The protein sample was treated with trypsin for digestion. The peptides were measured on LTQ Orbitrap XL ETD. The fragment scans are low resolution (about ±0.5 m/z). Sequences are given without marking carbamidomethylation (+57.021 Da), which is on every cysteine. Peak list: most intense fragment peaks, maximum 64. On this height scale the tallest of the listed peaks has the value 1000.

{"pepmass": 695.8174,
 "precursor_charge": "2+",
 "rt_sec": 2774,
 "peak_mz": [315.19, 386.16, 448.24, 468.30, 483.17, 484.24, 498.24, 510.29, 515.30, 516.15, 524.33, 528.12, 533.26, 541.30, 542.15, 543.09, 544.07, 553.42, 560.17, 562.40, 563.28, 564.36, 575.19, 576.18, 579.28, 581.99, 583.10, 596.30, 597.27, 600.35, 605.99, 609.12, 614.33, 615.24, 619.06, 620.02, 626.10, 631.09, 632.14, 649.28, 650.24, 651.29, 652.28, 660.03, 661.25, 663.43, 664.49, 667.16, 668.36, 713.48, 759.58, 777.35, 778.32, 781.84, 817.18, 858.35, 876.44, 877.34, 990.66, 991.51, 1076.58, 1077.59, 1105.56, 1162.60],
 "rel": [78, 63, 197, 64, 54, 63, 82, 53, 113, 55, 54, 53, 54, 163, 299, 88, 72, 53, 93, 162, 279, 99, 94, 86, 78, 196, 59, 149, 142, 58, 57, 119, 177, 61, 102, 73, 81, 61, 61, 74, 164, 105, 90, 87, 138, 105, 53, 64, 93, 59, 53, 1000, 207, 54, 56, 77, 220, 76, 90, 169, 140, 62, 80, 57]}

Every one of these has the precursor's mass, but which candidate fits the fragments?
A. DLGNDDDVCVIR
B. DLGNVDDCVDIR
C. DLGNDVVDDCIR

C: DLGNDVVDDCIR.

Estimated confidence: 0.99
Peak identities: y6 (777.35) | y4 (563.28) | y7 (876.44) | y6+i (778.32) | y3 (448.24) | y10^2 (581.99) | b6 (614.33) | y8 (991.51) | b6-H2O (596.30) | y5-NH3 (661.25) | b5 (515.30) | y4+i (564.36) | b5-NH3 (498.24) | y9 (1105.56) | y7-H2O (858.35) | y7+i (877.34) | b6+i (615.24) | b7 (713.48) | y10 (1162.60) | y9^2 (553.42)